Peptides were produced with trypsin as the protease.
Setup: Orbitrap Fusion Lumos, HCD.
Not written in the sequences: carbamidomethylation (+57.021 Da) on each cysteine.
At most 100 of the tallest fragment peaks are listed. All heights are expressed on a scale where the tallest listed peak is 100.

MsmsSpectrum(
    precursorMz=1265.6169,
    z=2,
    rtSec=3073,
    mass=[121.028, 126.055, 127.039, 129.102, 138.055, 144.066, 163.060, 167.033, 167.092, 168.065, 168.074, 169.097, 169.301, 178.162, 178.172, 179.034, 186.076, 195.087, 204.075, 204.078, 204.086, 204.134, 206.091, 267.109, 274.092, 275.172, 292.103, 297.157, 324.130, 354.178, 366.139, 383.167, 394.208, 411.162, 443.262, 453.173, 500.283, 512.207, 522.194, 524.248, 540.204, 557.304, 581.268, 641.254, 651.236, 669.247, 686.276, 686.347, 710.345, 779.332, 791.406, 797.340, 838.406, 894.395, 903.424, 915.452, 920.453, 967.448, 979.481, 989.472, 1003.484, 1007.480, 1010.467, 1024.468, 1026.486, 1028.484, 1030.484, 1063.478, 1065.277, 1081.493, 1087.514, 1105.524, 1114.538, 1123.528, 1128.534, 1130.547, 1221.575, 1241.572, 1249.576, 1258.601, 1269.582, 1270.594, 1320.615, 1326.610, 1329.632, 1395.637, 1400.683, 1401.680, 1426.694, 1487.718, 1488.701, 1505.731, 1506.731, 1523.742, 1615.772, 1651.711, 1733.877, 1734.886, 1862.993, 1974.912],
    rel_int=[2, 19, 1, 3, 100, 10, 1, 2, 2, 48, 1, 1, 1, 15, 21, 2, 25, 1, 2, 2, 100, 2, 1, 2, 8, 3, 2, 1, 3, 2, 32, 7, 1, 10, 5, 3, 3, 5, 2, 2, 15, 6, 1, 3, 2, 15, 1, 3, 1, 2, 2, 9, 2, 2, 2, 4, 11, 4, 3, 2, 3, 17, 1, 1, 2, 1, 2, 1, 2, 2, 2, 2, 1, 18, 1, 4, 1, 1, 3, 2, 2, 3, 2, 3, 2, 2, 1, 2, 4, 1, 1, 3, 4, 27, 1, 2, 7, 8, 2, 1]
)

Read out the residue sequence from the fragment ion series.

The 2+ precursor ion, m/z 1265.6169, has neutral mass 2529.219 Da.

Take water plus a proton (19.018) as the start and read the y series from the C-terminus:
y2 204.134: +185.116 = a gap consistent with G + K
y3 275.172: +71.038 = A
y5 443.262: +168.090 = a gap consistent with A + P
y6 500.283: +57.021 = G
y7 557.304: +57.021 = G
y8 686.347: +129.043 = E
y10 915.452: +229.105 = a gap consistent with Q + T
y12 1130.547: +215.095 = a gap consistent with N + T, or Q + S
y13 1258.601: +128.054 = Q
y14 1329.632: +71.031 = A
y15 1426.694: +97.062 = P
y16 1523.742: +97.048 = P
y18 1733.877: +210.135 = a gap consistent with L/I + P
Delta (MH+ - last y): 796.35 = an unresolved gap

b series (read from the N-terminus; start 1.007, a proton):
b? 411.162: +410.155 = an unresolved gap
b? 540.204: +129.042 = E
b? 669.247: +129.043 = E
b? 797.340: +128.093 = K
b? 894.395: +97.055 = P
b? 1007.480: +113.085 = L/I
b? 1400.683: +393.203 = an unresolved gap
b? 1487.718: +87.035 = S
b? 1615.772: +128.054 = Q

So far the sequence reads [410.155]EEKPLPPAQSQ[229.105]EGG[168.090]A[185.116], with masses in place of the unread parts. Each L may be isoleucine.

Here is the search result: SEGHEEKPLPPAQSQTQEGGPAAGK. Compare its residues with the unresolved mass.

- SEGH: calculated 410.155, observed 410.155
- TQ: calculated 229.106, observed 229.105
- PA: calculated 168.090, observed 168.090
- GK: calculated 185.116, observed 185.116
Whole peptide: calculated 2529.210 Da, measured 2529.219.

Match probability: 0.99
Assigned peaks:
204.134	y2
275.172	y3
443.262	y5
500.283	y6
557.304	y7
686.347	y8
915.452	y10
1130.547	y12
1258.601	y13
1329.632	y14
1426.694	y15
1523.742	y16
1733.877	y18
411.162	b4
540.204	b5
669.247	b6
797.340	b7
894.395	b8
1007.480	b9
1400.683	b13
1487.718	b14
1615.772	b15
1128.534	b22²⁺
129.102	y1-H2O
1026.486	y11-NH3
1241.572	y13-NH3
1505.731	y16-H2O
1506.731	y16-NH3
522.194	b5-H2O
651.236	b6-H2O
779.332	b7-H2O
989.472	b9-H2O
1087.514	b10-NH3
383.167	a4
512.207	a5
641.254	a6
979.481	a9
297.157	int(PAQ)
324.130	int(EGH)
394.208	int(PPAQ)
453.173	int(EGHE)
524.248	int(HEEK)
1734.886	y18+i